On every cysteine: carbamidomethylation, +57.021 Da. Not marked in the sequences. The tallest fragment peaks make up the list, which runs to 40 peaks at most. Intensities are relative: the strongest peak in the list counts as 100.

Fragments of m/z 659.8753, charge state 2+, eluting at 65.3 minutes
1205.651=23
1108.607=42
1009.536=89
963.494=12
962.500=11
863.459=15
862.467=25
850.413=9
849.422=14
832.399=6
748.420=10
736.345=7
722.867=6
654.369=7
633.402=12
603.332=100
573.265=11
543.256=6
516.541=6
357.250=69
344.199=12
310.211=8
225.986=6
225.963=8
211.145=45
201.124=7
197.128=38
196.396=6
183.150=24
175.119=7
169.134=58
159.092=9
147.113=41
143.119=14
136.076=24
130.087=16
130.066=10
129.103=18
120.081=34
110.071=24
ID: IPVFNDYLPLK (0.99)
Mods: none; Chemical formula: C65H99N13O16; Error: +2.1 ppm; Observed mass: 1317.736 Da
Ions assigned:
* 120.081 = Imm-F
* 129.103 = y1-H2O
* 130.087 = y1-NH3
* 136.076 = Imm-Y
* 147.113 = y1
* 169.134 = int. PV-CO
* 183.150 = a2
* 197.128 = int. PV
* 211.145 = b2
* 310.211 = b3
* 344.199 = int. PVF
* 357.250 = y3
* 573.265 = int. PVFND
* 603.332 = y10++
* 633.402 = y5
* 748.420 = y6
* 832.399 = b7-NH3
* 849.422 = b7
* 862.467 = y7
* 962.500 = b8
* 1009.536 = y8
* 1108.607 = y9
* 1205.651 = y10

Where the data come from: Sample: Scophthalmus maximus. The sample: material: liver lipid droplets; time: 48 hours post-injection; treatment: PBS injection (control). Protease: trypsin. Mass spectrometer Q Exactive HF, fragmentation HCD.